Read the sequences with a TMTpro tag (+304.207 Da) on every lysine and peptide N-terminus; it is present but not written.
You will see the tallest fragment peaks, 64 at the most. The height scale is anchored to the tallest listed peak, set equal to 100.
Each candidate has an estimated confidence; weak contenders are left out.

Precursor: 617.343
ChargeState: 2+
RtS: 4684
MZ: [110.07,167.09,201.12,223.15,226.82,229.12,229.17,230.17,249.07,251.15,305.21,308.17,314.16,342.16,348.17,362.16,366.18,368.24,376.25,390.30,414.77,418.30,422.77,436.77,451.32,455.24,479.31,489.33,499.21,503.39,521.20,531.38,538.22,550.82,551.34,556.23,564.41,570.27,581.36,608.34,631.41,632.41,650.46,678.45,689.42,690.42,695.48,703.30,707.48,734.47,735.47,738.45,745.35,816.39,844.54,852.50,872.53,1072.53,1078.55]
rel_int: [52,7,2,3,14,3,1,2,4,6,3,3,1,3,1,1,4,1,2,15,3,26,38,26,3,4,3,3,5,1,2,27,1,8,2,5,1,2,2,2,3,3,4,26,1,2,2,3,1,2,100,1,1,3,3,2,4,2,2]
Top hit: ILFGHLDD [very high, 99%]
Mods: only the fixed ones
Elemental formula: C51[13C]7H89N11[15N]2O16
Calculated mass: 1232.6726 Da
Share of listed intensity explained: 76%
Bonds covered: 7 of 7
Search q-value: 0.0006
Source protein: Aconitate hydratase A (leuC, Q6MJJ3)
Neutral mass: 1232.671 Da
Specificity: one end was not made by the enzyme
Stretches of unproven order: none
Ions assigned:
mz,ion
110.07,immonium H
201.12,int. LD-28
223.15,int. HL-28
229.12,int. LD
249.07,y2
251.15,int. HL
305.21,cleaved tag
308.17,int. GHL
342.16,int. FGH
362.16,y3
366.18,int. HLD
390.30,a1
418.30,b1
436.77,b5^2
455.24,int. LFGH
499.21,y4
503.39,a2
531.38,b2
538.22,y5-18
550.82,b7^2
556.23,y5
608.34,precursor-18^2
650.46,a3
678.45,b3
703.30,y6
735.47,b4
816.39,y7
844.54,a5
872.53,b5

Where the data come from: Protease used: trypsin. The experiment used Orbitrap Fusion Lumos as its mass spectrometer.